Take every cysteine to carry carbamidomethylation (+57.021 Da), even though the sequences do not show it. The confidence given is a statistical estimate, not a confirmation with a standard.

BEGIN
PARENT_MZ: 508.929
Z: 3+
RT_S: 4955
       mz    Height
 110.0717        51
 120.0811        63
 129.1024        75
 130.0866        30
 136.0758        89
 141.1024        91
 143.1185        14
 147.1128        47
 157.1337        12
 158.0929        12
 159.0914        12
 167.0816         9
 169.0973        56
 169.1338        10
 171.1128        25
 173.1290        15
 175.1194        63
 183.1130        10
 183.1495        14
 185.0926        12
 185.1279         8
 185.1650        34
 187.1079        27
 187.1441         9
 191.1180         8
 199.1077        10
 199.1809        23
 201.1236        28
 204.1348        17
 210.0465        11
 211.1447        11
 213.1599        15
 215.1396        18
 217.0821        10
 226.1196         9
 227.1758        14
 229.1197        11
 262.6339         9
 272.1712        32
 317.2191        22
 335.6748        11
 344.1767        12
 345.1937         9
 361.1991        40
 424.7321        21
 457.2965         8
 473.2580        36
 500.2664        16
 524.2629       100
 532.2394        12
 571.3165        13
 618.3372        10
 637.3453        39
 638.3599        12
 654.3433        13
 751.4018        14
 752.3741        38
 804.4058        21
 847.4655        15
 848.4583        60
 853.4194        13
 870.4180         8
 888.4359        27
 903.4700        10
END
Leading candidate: KIEEATTDIYWR (almost certain, 99%)
Mods: none
Bonds covered: 8 of 11
Protein's organism: Caenorhabditis elegans
Measured neutral mass: 1523.765 Da
Order not fixed by the main ion series: K1-E4
Labelled peaks:
mz,ion
136.08,imm(Y)
158.09,y1-NH3
159.09,imm(W)
175.12,y1
262.63,y3^2
344.18,y2-NH3
361.20,y2
500.27,b4
524.26,y3
571.32,b5
637.35,y4
654.34,b6-H2O
752.37,y5
853.42,y6
870.42,b8-H2O
888.44,b8

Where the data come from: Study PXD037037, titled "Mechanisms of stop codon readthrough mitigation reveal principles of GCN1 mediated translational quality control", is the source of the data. The study's record names Caenorhabditis elegans and Homo sapiens. Peptides were generated by digestion with trypsin. Instrument = Q Exactive HF; fragmentation = HCD.